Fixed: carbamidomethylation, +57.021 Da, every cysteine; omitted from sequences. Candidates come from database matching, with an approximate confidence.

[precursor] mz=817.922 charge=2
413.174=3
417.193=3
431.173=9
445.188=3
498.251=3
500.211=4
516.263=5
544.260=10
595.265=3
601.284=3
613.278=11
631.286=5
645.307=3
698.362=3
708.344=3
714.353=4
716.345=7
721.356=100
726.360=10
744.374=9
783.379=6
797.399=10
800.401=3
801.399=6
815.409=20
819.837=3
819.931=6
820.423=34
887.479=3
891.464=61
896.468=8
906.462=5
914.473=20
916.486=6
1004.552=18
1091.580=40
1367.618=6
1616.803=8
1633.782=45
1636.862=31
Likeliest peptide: VDTDISIAVPAGTYGR (0.90)
Mods: none
Molecular formula: C71H115N19O25
Calculated mass: 1633.8312 Da
Explained intensity: 69%
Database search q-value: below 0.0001
From protein: Deoxyuridine 5'-triphosphate nucleotidohydrolase (PDIGIT_LOCUS5167, A0A9W4XHS9)
Protein's organism: Periconia digitata
Annotation:
- y(7), 721.356
- y(8), 820.423
- y(9), 891.464
- y(10), 1004.552
- y(11), 1091.580
- b(4), 431.173
- b(5), 544.260
- b(6), 631.286
- b(7), 744.374
- b(8), 815.409
- b(9), 914.473
- b(6)-18, 613.278
- b(7)-18, 726.360
- b(8)-18, 797.399
- b(9)-18, 896.468
- a(5), 516.263
- int(TDIS), 417.193
- int(DTDI), 445.188

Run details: The sample under study is from Periconia digitata. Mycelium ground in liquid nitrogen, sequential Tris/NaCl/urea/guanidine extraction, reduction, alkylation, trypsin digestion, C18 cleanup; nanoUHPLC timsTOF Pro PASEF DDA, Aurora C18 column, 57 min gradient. The sample: strain: Y3 (CNCM I-4278); material: mycelium. Protease for the digest: trypsin. Acquisition instrument: timsTOF Pro.